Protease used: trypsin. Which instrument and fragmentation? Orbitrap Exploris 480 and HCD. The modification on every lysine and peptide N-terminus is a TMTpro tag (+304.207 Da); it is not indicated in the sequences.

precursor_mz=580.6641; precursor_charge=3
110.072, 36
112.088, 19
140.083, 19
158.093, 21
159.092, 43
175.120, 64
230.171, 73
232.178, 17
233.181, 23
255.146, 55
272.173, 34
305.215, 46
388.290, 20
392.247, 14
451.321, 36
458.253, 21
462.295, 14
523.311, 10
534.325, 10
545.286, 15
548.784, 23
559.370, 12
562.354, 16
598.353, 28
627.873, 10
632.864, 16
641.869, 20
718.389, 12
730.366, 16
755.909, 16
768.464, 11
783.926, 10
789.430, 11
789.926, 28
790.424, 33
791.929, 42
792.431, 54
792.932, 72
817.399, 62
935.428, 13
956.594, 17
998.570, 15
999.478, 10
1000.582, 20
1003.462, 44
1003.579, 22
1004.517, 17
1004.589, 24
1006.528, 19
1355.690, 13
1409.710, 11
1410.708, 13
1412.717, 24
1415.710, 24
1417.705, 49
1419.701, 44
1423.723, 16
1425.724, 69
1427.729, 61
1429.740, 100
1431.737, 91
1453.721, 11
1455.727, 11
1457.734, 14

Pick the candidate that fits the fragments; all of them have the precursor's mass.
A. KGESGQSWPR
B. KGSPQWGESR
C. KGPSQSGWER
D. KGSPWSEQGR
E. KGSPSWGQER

Option A, KGESGQSWPR.

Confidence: high, 99%
Fragment ions:
- 112.09: immonium R-NH3
- 158.09: y1-NH3+
- 159.09: immonium W
- 175.12: y1+
- 255.15: y2-NH3+
- 272.17: y2+
- 305.22: cleaved tag
- 458.25: y3+
- 462.30: b3++
- 534.33: b5++
- 545.29: y4+
- 598.35: b6++
- 632.86: b7-H2O++
- 641.87: b7++
- 730.37: y6+
- 817.40: y7+
- 1003.46: y9+